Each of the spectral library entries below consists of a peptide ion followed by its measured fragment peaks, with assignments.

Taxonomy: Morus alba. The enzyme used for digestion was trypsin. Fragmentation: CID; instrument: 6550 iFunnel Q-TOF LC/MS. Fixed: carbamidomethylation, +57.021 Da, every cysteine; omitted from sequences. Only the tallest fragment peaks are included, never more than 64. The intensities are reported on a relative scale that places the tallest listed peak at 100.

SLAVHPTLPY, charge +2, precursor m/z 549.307
70.063 29 immonium P
72.080 42 immonium V
86.096 34 immonium L/I
89.057 14
99.117 14
110.069 17 immonium H
116.068 13
120.080 12
129.101 8
133.085 8
136.076 17 immonium Y
140.068 13
159.091 9
169.988 9
173.130 46
177.111 8
182.080 11 y(1)
185.164 40
213.159 54
233.162 12
244.164 49 a(3)
272.158 11 b(3)
279.133 100 y(2)
282.899 13
294.178 15
308.165 10
328.185 8
353.206 9
385.205 11
392.214 13 y(3)
410.165 11
413.069 9
420.129 13
434.605 14
449.264 12
461.307 8
470.496 15
486.468 12
495.903 15
508.280 11 b(5)
516.542 12
527.333 12
530.884 17
536.051 12
536.942 13
540.722 10
540.785 17 p-NH3^2+
601.337 14
606.229 9
637.301 8
649.915 10
650.792 9
691.350 13
708.061 12
719.358 8
733.406 17
741.370 8
765.366 8
776.435 11
801.451 12 b(8)-H2O
819.465 38 b(8)
820.479 13
885.464 37
897.484 11 y(8)
Match confidence: 98%